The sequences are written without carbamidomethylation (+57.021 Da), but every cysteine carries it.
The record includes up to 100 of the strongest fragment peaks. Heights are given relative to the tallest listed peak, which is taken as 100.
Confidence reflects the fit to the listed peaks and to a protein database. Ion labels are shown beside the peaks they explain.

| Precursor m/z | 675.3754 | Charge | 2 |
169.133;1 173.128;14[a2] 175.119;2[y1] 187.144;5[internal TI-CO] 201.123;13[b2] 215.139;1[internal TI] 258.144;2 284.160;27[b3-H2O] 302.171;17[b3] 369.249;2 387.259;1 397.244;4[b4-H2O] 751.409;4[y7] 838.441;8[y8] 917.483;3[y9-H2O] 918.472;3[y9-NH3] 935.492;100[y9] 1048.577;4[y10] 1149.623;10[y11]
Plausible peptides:
  TVTIPSGSTLAFR (confidence 99%)
Chemical formula: C60H100N16O19
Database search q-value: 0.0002
Precursor neutral mass: 1348.736 Da
Order taken from the database: T1-V2, G7-F12

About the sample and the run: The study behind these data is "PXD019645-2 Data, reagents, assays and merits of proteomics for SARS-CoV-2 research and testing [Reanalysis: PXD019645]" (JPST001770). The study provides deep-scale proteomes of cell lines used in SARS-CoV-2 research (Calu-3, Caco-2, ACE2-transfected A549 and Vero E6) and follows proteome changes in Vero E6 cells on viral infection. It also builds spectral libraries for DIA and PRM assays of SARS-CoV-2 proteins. Proteolytic enzyme: trypsin. Instrument of acquisition: Orbitrap Fusion Lumos.